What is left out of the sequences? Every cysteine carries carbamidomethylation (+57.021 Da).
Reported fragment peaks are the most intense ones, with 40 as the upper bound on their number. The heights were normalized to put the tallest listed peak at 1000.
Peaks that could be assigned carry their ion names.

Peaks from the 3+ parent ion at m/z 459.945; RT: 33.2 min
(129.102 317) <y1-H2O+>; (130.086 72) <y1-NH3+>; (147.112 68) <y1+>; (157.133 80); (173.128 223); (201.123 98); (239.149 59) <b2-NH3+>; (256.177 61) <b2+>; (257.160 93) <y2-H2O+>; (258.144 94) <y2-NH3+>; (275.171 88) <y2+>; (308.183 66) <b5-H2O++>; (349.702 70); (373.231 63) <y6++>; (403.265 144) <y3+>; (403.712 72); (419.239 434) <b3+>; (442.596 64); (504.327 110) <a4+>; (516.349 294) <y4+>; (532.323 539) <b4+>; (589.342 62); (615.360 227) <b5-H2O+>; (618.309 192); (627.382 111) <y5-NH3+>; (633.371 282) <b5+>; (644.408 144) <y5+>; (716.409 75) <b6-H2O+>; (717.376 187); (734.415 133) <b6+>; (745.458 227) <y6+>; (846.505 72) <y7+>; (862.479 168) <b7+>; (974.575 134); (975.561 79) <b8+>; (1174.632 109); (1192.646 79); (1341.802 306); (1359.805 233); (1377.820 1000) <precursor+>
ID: RVYLTTQLKQK, near certain
Modifications: none
Bonds covered: 9 of 10
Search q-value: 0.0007
From protein: Transcription termination factor 2 (TTF2, Q9UNY4)
Location: 414-424
Observed mass: 1376.813 Da

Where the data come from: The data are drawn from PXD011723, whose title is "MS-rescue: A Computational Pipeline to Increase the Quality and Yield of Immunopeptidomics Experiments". Sample organism: Homo sapiens. Sample conditions: strain: Jurkat; material: cells; health: T-cell acute lymphoblastic leukemia; treatment: lysis with sodium deoxycholate; dose: 0.25% (w/v); extract: HLA class I immunoprecipitation (W6/32); fraction: pooled even fractions. Data were acquired on peptides that had not been treated with a protease. Data acquired on Orbitrap Fusion Lumos.